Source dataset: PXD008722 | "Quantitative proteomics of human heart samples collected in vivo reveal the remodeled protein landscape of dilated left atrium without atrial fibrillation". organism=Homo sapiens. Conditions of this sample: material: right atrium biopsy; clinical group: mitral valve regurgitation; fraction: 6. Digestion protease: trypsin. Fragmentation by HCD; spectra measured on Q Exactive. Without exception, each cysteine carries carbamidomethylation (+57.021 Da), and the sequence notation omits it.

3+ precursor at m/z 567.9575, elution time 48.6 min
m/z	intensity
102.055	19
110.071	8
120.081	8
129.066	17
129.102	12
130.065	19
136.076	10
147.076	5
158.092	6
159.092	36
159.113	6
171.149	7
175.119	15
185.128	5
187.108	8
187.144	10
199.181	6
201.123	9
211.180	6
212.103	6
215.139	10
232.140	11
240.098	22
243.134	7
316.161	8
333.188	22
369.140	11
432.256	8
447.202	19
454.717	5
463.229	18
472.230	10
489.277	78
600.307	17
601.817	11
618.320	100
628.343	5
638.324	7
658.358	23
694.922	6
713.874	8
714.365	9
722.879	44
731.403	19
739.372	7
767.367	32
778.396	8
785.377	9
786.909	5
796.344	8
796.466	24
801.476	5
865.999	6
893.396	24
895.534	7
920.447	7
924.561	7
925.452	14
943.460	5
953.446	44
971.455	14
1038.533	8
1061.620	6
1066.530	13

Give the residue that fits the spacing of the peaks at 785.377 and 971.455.
The separation is 186.078, consistent with tryptophan (W) at residue mass 186.079.

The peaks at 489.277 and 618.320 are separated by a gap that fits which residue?
The gap equals 129.043 and corresponds to glutamate (E), which has a residue mass of 129.043.

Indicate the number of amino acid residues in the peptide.
A total of 14 residues.

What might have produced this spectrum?
EQELREWIEGVTGR
Conf.: 99%
Not ruled out: none

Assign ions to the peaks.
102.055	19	a_1
110.071	8	n/a
120.081	8	n/a
129.066	17	n/a
129.102	12	n/a
130.065	19	n/a
136.076	10	n/a
147.076	5	n/a
158.092	6	y_1-NH3
159.092	36	immonium W
159.113	6	n/a
171.149	7	n/a
175.119	15	y_1
185.128	5	n/a
187.108	8	n/a
187.144	10	n/a
199.181	6	n/a
201.123	9	int(VT)
211.180	6	n/a
212.103	6	n/a
215.139	10	int(EL-CO)
232.140	11	y_2
240.098	22	b_2-H2O
243.134	7	int(EL)
316.161	8	y_3-NH3
333.188	22	y_3
369.140	11	b_3-H2O
432.256	8	y_4
447.202	19	n/a
454.717	5	n/a
463.229	18	n/a
472.230	10	int(REW)
489.277	78	y_5
600.307	17	y_6-H2O
601.817	11	y_10++
618.320	100	y_6
628.343	5	n/a
638.324	7	b_5-H2O
658.358	23	y_11++
694.922	6	n/a
713.874	8	y_12-H2O++
714.365	9	n/a
722.879	44	y_12++
731.403	19	y_7
739.372	7	n/a
767.367	32	b_6-H2O
778.396	8	y_13-NH3++
785.377	9	b_6
786.909	5	y_13++
796.344	8	n/a
796.466	24	n/a
801.476	5	n/a
865.999	6	n/a
893.396	24	n/a
895.534	7	n/a
920.447	7	n/a
924.561	7	n/a
925.452	14	n/a
943.460	5	a_7
953.446	44	b_7-H2O
971.455	14	b_7
1038.533	8	n/a
1061.620	6	n/a
1066.530	13	b_8-H2O

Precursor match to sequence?
The theoretical m/z is 567.9567, which gives an error of +1.5 ppm.